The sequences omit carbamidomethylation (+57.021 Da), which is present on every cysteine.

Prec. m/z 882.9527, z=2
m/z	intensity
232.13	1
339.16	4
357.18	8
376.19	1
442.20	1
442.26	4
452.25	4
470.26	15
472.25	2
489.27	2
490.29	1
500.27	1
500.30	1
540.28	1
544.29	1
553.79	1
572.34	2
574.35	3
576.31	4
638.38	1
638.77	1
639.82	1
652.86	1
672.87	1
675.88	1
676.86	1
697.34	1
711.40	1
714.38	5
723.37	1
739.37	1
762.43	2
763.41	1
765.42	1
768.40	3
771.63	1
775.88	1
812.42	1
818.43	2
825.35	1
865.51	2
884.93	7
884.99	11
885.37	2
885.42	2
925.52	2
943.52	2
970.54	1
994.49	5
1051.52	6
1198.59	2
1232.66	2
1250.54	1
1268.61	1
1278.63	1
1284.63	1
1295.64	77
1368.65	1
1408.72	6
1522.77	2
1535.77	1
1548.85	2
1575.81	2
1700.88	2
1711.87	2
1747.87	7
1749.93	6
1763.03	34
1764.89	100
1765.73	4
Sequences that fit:
#1 ELNLPFGGM[+15.9949]K[+86.0368]SSGIGR, very likely
Theoretical neutral mass: 1763.8876 Da; Mass error: +1.8 ppm; Explained intensity: 64%; Protein match: 2-aminomuconic semialdehyde dehydrogenase (Aldh8a1, Q8BH00); Residues: 452-467; Taxon: Mus musculus; Residues the ladder does not order: G8-K10, S12-R16
Fragment annotation: 339.16 is b3-18; 357.18 is b3; 442.26 is a4; 452.25 is b4-18; 470.26 is b4; 472.25 is y5-17; 489.27 is y5; 576.31 is y6; 714.38 is b6; 818.43 is y15^2; 994.49 is y9; 1051.52 is y10; 1198.59 is y11; 1278.63 is y12-17; 1295.64 is y12; 1408.72 is y13; 1522.77 is y14; 1764.89 is p

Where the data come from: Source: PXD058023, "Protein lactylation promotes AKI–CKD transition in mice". The sample was taken from Mus musculus. The digestion used trypsin. Recorded on timsTOF Pro. Fragment m/z values are singly charged equivalents where a charge could be assigned, and as recorded otherwise.